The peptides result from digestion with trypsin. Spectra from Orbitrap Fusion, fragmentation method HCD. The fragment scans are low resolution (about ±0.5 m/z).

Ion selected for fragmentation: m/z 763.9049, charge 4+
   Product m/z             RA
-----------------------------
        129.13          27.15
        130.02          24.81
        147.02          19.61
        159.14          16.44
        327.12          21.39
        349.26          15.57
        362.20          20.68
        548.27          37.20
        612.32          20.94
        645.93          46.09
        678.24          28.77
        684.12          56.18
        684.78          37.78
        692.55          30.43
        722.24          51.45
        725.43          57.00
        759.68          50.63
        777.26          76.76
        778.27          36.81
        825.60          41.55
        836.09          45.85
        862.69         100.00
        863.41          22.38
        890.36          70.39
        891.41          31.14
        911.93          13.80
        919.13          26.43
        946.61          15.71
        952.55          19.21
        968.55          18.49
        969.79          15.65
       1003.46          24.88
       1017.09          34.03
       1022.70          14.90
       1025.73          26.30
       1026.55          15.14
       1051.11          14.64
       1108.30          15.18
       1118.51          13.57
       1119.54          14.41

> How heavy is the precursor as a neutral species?
Taking the proton mass 1.00728 off the m/z and then multiplying by 4 gives 3051.590 Da.

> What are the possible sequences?
VDRLAGIINFQRPKDPNDLLNDWSQK (confident)

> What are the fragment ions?
862.69 b15++, 777.26 y6, 890.36 y7, 725.43 b7, 684.12 b18+++, 645.93 b17+++, 548.27 y4, 778.27 y6 isotope, 891.41 y7 isotope, 692.55 b12++, 129.13 y1-H2O or y2-H2O++, 1025.73 b18++, 1003.46 y8, 612.32 b6, 362.20 y3, 147.02 y1, 952.55 b9, 159.14 Imm-W, 1108.30 y18++, 1051.11 y17++, 1118.51 y9

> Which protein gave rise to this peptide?
26S proteasome non-ATPase regulatory subunit 12 (Psmd12, Q7ZTL2), residues 418 to 443; number of other genes with the same peptide: 4.

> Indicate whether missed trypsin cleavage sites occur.
The chain stayed uncut after R3 and K14, which makes 2.

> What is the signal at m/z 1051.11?
It is y17++ at m/z 1051.11: the last 17 residues (FQRPKDPNDLLNDWSQK), charge 2+.

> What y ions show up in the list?
y1, y3, y4, y6, y7, y8, y9, y17 and y18.